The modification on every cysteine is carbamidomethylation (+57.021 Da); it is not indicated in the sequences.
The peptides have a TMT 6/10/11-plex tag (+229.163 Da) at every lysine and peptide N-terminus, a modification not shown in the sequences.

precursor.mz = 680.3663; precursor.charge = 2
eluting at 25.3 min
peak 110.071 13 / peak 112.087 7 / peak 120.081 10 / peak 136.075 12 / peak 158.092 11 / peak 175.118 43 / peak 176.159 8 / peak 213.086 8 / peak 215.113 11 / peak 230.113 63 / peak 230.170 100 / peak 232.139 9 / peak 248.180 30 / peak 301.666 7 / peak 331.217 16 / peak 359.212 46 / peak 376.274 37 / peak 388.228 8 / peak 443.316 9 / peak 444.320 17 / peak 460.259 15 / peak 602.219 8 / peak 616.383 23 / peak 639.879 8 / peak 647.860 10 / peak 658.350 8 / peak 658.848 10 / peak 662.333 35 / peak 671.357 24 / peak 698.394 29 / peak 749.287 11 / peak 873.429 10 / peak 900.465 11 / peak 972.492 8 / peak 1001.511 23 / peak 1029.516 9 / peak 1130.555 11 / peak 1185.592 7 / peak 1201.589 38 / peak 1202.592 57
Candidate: ETW[Oxidation]PNVGVGR (prob. 90%)
Modifications: oxidation on W3; Molecular formula: C57[13C]4H95N16[15N]O18; Theoretical neutral mass: 1358.7146 Da; Mass error: +2.6 ppm; Intensity explained: 51%; Cleavages seen: 8 of 9; Protein: Hydroxylamine oxidoreductase (E8L03_19655, A0ABX6NL64); Protein's organism: Oceanidesulfovibrio marinus; Measured neutral mass: 1358.718 Da
Matched peaks: y1 175.118 | y2 232.139 | y4 388.228 | y7 698.394 | y8 900.465 | y9 1001.511 | b1 359.212 | b2 460.259 | b3 662.333 | b5 873.429 | b6 972.492 | b7 1029.516 | y1-NH3 158.092 | y2-NH3 215.113 | a1 331.217 | precursor-H2O²⁺ 671.357 | immonium R-NH3 112.087 | tag ion 230.170

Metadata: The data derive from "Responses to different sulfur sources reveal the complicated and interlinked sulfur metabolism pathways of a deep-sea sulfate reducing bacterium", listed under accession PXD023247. The sample was prepared from Oceanidesulfovibrio marinus. Recorded for this sample: run type: fraction series; strain: CS1; material: cells. Peptides were produced with trypsin as the protease. The peptide ions were fragmented by HCD; the mass spectrometer was Q Exactive Plus.